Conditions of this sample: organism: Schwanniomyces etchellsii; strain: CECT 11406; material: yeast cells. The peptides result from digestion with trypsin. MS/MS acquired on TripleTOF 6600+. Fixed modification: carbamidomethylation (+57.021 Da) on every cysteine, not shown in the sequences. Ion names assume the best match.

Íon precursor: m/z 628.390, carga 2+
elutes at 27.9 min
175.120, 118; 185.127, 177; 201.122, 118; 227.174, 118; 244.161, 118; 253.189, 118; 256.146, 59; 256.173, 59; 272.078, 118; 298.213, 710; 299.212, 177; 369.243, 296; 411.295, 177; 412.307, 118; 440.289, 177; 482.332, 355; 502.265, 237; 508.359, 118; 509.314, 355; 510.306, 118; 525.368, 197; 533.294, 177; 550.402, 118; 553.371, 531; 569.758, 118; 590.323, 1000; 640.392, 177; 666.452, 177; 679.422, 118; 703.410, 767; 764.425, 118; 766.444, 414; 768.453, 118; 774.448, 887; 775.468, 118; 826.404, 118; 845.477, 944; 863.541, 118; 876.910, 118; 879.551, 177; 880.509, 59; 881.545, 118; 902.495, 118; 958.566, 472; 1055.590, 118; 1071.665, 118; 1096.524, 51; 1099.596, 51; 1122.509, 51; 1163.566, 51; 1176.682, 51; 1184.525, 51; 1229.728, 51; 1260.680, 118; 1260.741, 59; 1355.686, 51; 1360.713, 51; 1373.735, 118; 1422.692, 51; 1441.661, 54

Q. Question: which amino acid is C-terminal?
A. Arginine, i.e. R.

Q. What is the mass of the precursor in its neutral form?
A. From (m/z − 1.00728) × 2 we get 1254.765 Da.

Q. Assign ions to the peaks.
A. y1 +R 175.120, y5 533.294, y6 +G 590.323, y7 +L 703.410, y8 +A 774.448, y9 +A 845.477, y10 +L 958.566, y11 +I 1071.665, b2 +AL 185.127, b3 +I 298.213, b4 +L 411.295, b5 +A 482.332, b6 +A 553.371, b7 +L 666.452, b10 +GTG 881.545, b10-H2O 863.541, internal-TV 201.122, internal-LI 227.174

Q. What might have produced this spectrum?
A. {"ALILAALGTGTVR": "99%"}